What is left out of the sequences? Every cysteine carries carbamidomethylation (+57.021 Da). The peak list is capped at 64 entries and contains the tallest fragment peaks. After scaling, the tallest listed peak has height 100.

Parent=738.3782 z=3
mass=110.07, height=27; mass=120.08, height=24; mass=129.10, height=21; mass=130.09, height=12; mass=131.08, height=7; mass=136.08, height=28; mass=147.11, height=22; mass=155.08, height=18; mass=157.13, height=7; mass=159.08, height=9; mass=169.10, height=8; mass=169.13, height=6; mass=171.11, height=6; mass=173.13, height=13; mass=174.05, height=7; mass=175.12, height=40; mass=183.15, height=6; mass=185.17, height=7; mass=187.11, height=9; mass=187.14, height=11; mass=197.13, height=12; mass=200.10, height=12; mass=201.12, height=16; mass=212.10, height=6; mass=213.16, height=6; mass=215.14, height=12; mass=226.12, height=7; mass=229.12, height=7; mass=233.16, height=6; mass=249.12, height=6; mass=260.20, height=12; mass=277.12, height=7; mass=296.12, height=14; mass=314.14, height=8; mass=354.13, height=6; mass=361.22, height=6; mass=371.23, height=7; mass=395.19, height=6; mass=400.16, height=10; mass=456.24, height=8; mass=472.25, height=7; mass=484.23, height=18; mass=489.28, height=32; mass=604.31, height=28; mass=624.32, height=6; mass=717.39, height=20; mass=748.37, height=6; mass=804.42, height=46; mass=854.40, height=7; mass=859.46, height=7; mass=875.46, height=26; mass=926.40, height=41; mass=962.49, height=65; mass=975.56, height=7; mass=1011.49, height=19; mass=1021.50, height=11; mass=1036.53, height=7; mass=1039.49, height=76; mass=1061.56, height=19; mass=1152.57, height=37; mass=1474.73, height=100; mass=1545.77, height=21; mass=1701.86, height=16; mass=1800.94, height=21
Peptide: AQFHPTEDLLVSASLDQSVR - very strong, 99%
Modifications: none
Molecular formula: C96H153N27O33
Calculated mass: 2212.1124 Da
Mass error: +0.2 ppm
Share of listed intensity explained: 58%
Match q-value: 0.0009
Specificity: one end was not made by the enzyme
Stretches of unproven order: A1-Q2, F3-H4, P5-D8, S18-V19
Labelled peaks:
110.07 → H immonium
120.08 → F immonium
131.08 → SA-CO internal
159.08 → SA internal
169.10 → VS-H2O internal
173.13 → SL-CO internal
175.12 → y1
185.17 → LV-CO internal
187.11 → VS internal
200.10 → b2
201.12 → SL internal
213.16 → LV internal
229.12 → DL internal
361.22 → y3
371.23 → LVSA internal
456.24 → a4
472.25 → y4-NH3
484.23 → b4
489.28 → y4
604.31 → y5
717.39 → y6
804.42 → y7
875.46 → y8
926.40 → b8
962.49 → y9
1011.49 → b19-NH3^2
1039.49 → b9
1061.56 → y10
1152.57 → b10

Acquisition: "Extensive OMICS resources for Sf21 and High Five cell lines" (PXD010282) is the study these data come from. Species in the dataset: Spodoptera frugiperda and Trichoplusia ni. Sample details: strain: Sf21; material: cells; extract: tryptic peptides, high pH reversed-phase prefractionated; method: MaxQuant Andromeda peak list, HCD FTMS. Digestion protease: trypsin. Fragment m/z values are singly charged equivalents where a charge could be assigned, and as recorded otherwise.